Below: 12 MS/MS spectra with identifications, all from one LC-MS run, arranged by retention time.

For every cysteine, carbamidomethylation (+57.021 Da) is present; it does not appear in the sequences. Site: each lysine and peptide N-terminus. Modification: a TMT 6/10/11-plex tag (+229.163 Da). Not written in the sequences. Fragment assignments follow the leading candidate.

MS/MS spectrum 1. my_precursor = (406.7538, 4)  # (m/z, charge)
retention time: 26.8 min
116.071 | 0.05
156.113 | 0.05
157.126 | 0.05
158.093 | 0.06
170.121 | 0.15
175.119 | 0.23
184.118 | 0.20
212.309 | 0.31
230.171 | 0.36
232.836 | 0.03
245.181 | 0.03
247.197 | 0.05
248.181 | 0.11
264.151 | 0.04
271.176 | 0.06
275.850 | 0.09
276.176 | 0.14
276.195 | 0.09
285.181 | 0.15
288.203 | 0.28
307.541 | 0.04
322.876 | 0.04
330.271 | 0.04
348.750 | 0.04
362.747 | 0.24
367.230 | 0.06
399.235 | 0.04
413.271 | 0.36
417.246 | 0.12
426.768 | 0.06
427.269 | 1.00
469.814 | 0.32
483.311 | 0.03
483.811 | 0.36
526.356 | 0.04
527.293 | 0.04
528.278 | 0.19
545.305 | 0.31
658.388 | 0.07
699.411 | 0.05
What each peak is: y(1) 175.119; y(2) 288.203; y(3) 417.246; y(4) 545.305; y(5) 658.388; b(1) 367.230; b(1)++ 184.118; b(2)++ 362.747; b(3)++ 427.269; b(3)+++ 285.181; b(4)++ 483.811; b(4)+++ 322.876; y(1)-NH3 158.093; y(2)-NH3 271.176; y(3)-H2O 399.235; y(4)-H2O 527.293; y(4)-NH3 528.278; y(4)-H2O++ 264.151; tag ion 230.171
Candidate peptides:
1. HKELIQEIR (0.99)

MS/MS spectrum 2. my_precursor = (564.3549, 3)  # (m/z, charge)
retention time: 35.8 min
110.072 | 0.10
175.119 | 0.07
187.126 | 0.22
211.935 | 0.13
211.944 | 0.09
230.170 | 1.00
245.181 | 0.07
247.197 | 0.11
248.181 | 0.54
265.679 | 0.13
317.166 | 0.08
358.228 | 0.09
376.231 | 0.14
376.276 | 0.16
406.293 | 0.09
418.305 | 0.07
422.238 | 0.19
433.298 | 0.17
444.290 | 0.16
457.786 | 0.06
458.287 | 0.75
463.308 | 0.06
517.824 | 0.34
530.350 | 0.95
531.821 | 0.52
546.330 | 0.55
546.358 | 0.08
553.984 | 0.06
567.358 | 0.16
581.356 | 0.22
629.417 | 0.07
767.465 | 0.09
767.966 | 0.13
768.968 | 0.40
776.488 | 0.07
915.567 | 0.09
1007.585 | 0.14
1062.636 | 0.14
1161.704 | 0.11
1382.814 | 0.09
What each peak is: y(1) 376.276; y(2) 433.298; y(3) 530.350; y(3)++ 265.679; y(4) 629.417; y(5) 776.488; b(1) 358.228; b(4) 915.567; b(4)++ 458.287; b(5) 1062.636; b(5)++ 531.821; b(6) 1161.704; b(6)++ 581.356; tag ion 230.170
Candidate peptides:
1. QKAEFVPGK (0.99)

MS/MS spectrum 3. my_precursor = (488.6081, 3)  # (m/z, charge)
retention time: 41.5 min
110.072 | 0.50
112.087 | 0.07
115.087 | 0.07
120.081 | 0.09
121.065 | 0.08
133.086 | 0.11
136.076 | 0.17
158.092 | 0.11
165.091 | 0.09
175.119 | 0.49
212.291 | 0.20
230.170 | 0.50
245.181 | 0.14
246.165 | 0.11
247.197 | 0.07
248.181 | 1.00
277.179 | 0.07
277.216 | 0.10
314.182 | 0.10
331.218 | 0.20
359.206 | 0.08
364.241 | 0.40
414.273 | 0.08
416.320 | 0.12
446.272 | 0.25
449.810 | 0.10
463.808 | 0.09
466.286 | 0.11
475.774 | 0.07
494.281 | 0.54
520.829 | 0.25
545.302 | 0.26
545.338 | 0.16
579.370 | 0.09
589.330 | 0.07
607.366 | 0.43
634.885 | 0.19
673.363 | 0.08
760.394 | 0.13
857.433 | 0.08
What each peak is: y(1) 175.119; y(5) 545.302; y(6) 673.363; y(7) 760.394; b(1) 331.218; b(2) 494.281; b(3) 607.366; y(1)-NH3 158.092; a(2) 466.286; a(3) 579.370; imm(R-NH3) 112.087; imm(Y) 136.076; tag ion 230.170
Candidate peptides:
1. TYLPSQGAIER (0.99)

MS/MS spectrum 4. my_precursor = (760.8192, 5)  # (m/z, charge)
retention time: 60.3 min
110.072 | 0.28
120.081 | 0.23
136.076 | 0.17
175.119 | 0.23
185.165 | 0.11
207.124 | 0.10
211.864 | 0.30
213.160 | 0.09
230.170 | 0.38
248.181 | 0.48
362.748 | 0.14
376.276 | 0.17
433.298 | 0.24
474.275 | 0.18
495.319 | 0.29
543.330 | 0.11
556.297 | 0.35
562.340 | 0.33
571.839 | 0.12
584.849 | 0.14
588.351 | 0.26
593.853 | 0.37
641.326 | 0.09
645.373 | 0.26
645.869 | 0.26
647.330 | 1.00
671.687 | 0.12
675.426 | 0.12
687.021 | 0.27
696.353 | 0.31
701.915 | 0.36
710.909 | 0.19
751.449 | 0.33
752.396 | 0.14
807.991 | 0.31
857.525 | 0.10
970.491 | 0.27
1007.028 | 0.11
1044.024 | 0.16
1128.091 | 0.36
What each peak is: y(1) 175.119; y(7)++ 495.319; y(9)++ 588.351; y(10)++ 645.373; y(11)++ 701.915; y(12)++ 751.449; y(13)++ 807.991; y(14)++ 857.525; b(2)++ 362.748; b(5)++ 543.330; b(6)++ 593.853; b(8)++ 710.909; b(8)+++ 474.275; b(10)+++ 556.297; b(13)++ 970.491; b(13)+++ 647.330; b(14)++ 1044.024; b(14)+++ 696.353; b(6)-H2O++ 584.849; internal VI-CO 185.165; internal VI 213.160; imm(H) 110.072; imm(F) 120.081; imm(Y) 136.076; tag ion 230.170; y(10)++ 13C 645.869
Candidate peptides:
1. HKPTYTPHMDTGDFVIVINADKVTVTGR (0.99)

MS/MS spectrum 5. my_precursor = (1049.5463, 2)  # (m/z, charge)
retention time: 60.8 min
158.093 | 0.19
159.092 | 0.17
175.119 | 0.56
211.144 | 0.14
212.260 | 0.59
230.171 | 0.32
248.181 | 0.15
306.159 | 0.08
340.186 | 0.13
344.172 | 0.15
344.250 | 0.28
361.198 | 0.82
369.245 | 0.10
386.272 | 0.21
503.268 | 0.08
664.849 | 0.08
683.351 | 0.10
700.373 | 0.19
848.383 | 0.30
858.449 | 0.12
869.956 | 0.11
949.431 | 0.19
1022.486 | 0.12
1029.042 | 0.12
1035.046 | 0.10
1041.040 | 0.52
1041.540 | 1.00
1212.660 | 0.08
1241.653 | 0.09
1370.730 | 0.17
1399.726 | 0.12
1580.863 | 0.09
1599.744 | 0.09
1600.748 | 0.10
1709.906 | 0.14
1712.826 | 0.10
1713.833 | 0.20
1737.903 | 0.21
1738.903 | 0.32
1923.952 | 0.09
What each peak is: y(1) 175.119; y(2) 361.198; y(5) 700.373; y(7) 858.449; y(14) 1599.744; y(15) 1712.826; b(1) 386.272; b(14) 1737.903; y(1)-NH3 158.093; y(2)-NH3 344.172; y(5)-NH3 683.351; a(14) 1709.906; p-NH3++ 1041.040; internal PL 211.144; internal PLE 340.186; imm(W) 159.092; tag ion 230.171; p-NH3++ 13C 1041.540; y(14) 13C 1600.748; y(15) 13C 1713.833; b(14) 13C 1738.903
Candidate peptides:
1. RLGFSAYSESAPLEWR (0.90)

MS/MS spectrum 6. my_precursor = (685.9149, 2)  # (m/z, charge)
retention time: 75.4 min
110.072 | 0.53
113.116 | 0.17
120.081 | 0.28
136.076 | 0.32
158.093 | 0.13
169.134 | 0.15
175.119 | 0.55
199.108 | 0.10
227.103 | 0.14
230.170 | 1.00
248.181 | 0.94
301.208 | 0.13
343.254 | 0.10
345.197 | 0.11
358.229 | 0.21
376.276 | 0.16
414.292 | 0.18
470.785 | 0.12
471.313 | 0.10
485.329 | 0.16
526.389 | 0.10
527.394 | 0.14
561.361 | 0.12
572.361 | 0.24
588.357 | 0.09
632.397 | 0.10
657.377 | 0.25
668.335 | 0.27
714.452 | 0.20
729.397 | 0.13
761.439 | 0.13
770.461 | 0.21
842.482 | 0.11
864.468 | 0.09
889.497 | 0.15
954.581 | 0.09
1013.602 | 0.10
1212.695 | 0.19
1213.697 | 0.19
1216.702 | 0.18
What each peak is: y(1) 175.119; y(6) 714.452; y(9) 1013.602; b(1) 358.229; b(2) 471.313; b(4) 657.377; b(5) 770.461; b(7) 954.581; y(1)-NH3 158.093; tag ion 230.170
Candidate peptides:
1. QIADLLALER (0.99)

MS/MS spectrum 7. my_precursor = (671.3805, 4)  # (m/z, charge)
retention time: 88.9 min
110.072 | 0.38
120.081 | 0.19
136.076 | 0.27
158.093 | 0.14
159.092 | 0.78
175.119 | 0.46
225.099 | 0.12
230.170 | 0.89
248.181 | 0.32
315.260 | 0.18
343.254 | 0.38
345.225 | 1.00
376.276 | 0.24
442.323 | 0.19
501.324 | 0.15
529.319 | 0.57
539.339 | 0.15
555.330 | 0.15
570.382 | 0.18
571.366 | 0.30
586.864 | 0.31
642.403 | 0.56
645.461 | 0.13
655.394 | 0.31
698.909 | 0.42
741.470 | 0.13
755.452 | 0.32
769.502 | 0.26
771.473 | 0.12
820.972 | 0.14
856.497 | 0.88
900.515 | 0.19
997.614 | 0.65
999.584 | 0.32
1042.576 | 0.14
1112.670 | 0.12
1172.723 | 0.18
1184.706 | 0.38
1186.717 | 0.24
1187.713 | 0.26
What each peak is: y(1) 175.119; y(3) 645.461; y(8) 1172.723; y(8)++ 586.864; y(9)++ 655.394; y(10)++ 698.909; y(11)++ 755.452; y(12)++ 820.972; b(3) 529.319; b(4) 642.403; b(5) 741.470; b(6) 856.497; b(7) 1042.576; y(1)-NH3 158.093; a(3) 501.324; internal SH 225.099; imm(H) 110.072; imm(W) 159.092; tag ion 230.170
Candidate peptides:
1. EGLIVDWMLSHGLIEDKLR (0.99)
Likely interfering peptide: LVEVVLDLGR/2 at m/z 671.42, with y(3) 345.225; b(2) 442.323; b(3) 571.366; b(5) 769.502; y(7) 771.473; y(8) 900.515; b(7) 997.614; y(9) 999.584

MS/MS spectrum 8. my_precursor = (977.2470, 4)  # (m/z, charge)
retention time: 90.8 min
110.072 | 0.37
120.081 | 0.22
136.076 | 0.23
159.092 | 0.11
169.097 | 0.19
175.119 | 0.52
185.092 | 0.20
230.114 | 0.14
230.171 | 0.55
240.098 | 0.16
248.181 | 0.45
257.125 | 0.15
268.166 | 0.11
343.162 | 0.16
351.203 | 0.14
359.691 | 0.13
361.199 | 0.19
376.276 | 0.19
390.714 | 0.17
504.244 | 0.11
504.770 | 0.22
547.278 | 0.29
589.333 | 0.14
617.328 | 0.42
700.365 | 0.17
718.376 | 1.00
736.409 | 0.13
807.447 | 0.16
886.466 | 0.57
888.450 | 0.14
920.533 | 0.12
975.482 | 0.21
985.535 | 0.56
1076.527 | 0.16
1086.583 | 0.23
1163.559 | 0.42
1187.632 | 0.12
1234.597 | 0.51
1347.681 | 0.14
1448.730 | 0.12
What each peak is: y(1) 175.119; y(2) 361.199; y(3) 547.278; y(6) 888.450; y(7) 975.482; y(8) 1076.527; y(9) 1163.559; y(10) 1234.597; y(11) 1347.681; y(12) 1448.730; b(3) 504.244; b(4) 617.328; b(5) 718.376; b(7) 886.466; b(8) 985.535; b(9) 1086.583; b(10) 1187.632; b(5)-H2O 700.365; a(4) 589.333; internal PA 169.097; internal TQ 230.114; internal QQ 257.125; internal PAV 268.166; internal LND 343.162; imm(W) 159.092; tag ion 230.171
Candidate peptides:
1. GCGITPAVTTQQQLNDLTAGTTTIASTSNNIWWR (0.99)

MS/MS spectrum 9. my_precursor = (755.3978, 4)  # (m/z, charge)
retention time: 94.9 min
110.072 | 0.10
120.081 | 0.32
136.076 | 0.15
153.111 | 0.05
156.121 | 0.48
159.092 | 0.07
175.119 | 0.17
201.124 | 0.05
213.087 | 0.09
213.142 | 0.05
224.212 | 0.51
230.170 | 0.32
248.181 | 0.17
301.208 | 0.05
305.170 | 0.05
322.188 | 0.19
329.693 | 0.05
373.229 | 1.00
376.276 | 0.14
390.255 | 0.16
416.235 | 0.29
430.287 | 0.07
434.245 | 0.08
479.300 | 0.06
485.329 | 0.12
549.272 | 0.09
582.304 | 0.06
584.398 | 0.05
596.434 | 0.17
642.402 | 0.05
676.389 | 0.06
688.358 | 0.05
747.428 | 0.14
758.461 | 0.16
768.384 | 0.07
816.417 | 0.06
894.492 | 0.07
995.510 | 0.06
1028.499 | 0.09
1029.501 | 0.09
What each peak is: y(1) 175.119; y(4) 582.304; y(5) 768.384; y(8) 995.510; b(2) 430.287; b(5) 758.461; imm(F) 120.081; imm(Y) 136.076; imm(W) 159.092; tag ion 230.170
Candidate peptides:
1. VTLTNPDGQVQIADVDQGGLWYFPR (0.90)

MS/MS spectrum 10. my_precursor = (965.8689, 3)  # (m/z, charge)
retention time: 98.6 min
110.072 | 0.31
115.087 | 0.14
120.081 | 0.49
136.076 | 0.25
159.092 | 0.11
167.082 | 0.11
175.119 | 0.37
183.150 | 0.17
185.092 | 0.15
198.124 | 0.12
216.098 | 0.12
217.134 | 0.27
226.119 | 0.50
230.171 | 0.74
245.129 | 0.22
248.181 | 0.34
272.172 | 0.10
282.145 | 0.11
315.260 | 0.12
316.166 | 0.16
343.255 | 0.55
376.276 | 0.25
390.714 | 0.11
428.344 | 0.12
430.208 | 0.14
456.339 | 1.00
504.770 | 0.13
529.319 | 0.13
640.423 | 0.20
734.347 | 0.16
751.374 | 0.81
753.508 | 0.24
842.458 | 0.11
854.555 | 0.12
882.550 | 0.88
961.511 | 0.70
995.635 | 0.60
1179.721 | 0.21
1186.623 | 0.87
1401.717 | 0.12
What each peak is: y(1) 175.119; y(6) 751.374; y(8) 961.511; y(10) 1186.623; y(12) 1401.717; b(1) 343.255; b(2) 456.339; b(4) 640.423; b(5) 753.508; b(6) 882.550; b(7) 995.635; b(9) 1179.721; y(6)-NH3 734.347; a(1) 315.260; a(2) 428.344; a(6) 854.555; internal PS-H2O 167.082; internal PS 185.092; internal PQ-CO 198.124; internal NT 216.098; internal PF-CO 217.134; internal PQ 226.119; internal PF 245.129; internal PSP 282.145; internal PFA 316.166; internal PFAN 430.208; imm(F) 120.081; imm(Y) 136.076; tag ion 230.171
Candidate peptides:
1. LIPSLELPSPFANTPQPIPTTYNR (0.99)

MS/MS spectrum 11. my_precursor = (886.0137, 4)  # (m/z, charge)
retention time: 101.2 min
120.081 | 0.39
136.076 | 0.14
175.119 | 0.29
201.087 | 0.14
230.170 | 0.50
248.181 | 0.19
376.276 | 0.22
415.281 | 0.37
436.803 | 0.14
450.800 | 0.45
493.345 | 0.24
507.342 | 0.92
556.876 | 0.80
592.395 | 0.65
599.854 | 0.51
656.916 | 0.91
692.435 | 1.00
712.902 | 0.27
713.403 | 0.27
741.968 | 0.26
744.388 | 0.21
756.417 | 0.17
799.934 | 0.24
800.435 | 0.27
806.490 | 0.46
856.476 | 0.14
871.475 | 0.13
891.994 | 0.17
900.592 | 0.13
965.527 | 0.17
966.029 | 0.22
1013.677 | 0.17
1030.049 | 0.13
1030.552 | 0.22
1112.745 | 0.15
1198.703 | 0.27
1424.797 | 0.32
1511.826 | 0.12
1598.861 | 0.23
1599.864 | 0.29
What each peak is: y(1) 175.119; y(6) 744.388; y(8) 1198.703; y(8)++ 599.854; y(10) 1424.797; y(10)++ 712.902; y(11) 1511.826; y(11)++ 756.417; y(12) 1598.861; y(12)++ 799.934; y(13)++ 856.476; y(14)++ 891.994; y(15)++ 965.527; y(16)++ 1030.049; b(3)++ 415.281; b(4) 900.592; b(4)++ 450.800; b(5) 1013.677; b(5)++ 507.342; b(6) 1112.745; b(6)++ 556.876; b(7)++ 592.395; b(8)++ 656.916; b(9)++ 692.435; b(10)++ 741.968; b(11)++ 806.490; internal EA 201.087; internal KPEE 713.403; imm(F) 120.081; tag ion 230.170; y(12)++ 13C 800.435; y(15)++ 13C 966.029; y(16)++ 13C 1030.552; y(12) 13C 1599.864
Candidate peptides:
1. KIEALVAEAVEFAISSPEPKPEELTR (0.99)

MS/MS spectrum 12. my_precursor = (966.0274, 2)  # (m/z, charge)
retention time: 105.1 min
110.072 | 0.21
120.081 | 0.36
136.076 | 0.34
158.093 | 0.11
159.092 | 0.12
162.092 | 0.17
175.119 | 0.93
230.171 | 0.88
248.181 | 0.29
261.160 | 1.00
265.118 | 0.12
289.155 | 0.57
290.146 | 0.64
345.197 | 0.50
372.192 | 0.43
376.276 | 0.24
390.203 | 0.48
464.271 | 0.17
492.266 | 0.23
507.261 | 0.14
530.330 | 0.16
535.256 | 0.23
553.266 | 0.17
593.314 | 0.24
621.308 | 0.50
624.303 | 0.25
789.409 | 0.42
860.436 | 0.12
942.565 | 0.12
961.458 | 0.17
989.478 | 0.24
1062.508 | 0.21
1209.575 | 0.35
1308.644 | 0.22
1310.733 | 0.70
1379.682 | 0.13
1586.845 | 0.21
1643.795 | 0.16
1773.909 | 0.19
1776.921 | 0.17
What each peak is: y(1) 175.119; y(4) 530.330; y(8) 942.565; y(12) 1310.733; y(14) 1586.845; b(1) 345.197; b(2) 492.266; b(3) 621.308; b(6) 860.436; b(7) 989.478; y(1)-NH3 158.093; a(2) 464.271; a(3) 593.314; imm(F) 120.081; tag ion 230.171
Candidate peptides:
1. DFEPAAEIAVELLER (0.99)

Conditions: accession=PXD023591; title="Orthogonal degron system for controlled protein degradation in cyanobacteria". The origin of the sample is Synechococcus elongatus PCC 7942 = FACHB-805. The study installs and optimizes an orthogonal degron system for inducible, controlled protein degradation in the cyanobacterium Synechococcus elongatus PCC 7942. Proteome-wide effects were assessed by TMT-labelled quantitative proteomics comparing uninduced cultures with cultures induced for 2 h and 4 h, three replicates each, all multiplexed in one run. Acetone precipitation, TFE-assisted reduction/alkylation, trypsin/LysC digestion, C18 StageTip cleanup, TMT labelling and pooling; nanoLC C18 125-min gradient on Q Exactive HF-X, top-15 HCD DDA. Recorded for this sample: strain: PCC 7942; method: TMT labelling, nanoLC-MS/MS Q Exactive HF-X, HCD DDA; mixed conditions: uninduced, 2 h induced, 4 h induced degron system (3 replicates each). The protein sample was treated with trypsin for digestion.